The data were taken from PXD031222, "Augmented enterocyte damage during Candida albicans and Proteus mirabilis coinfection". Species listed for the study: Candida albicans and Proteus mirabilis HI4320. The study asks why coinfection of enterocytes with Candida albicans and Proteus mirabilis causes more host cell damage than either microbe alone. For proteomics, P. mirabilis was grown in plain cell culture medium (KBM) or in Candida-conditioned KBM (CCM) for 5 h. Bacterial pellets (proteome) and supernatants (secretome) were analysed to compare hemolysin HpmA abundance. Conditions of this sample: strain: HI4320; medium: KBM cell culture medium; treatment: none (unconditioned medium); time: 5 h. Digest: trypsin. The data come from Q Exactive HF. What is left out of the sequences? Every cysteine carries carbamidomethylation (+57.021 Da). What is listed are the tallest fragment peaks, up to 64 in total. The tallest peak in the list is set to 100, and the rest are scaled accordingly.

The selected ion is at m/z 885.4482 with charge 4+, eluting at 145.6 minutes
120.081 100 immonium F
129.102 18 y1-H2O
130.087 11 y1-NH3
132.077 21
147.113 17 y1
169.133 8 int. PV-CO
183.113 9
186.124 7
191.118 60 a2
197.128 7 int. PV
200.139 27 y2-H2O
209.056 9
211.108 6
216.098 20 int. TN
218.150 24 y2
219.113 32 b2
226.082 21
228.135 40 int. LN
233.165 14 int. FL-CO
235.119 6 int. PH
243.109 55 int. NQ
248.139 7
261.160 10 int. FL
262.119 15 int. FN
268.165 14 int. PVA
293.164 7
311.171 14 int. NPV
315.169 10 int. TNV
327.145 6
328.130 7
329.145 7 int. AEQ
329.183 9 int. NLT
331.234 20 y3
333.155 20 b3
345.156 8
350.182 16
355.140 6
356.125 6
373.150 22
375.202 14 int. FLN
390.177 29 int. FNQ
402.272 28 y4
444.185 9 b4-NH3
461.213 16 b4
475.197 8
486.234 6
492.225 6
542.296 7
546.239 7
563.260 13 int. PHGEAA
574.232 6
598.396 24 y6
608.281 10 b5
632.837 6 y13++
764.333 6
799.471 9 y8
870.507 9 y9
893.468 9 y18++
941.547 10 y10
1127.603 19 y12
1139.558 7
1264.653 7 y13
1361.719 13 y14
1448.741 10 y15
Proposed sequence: AFNQFLNLTNVAEQYHSISPHGEAASNPVALAK
Chance of being right: 99%
PTMs: none
Molecular formula: C158H240N44O49
Precursor error: -0.1 ppm
Share of listed intensity explained: 79%
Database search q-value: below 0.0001
Order not fixed by the main ion series: A1-F2, L6-Y15, H16-I18, G22-E23, S26-N27, P28-V29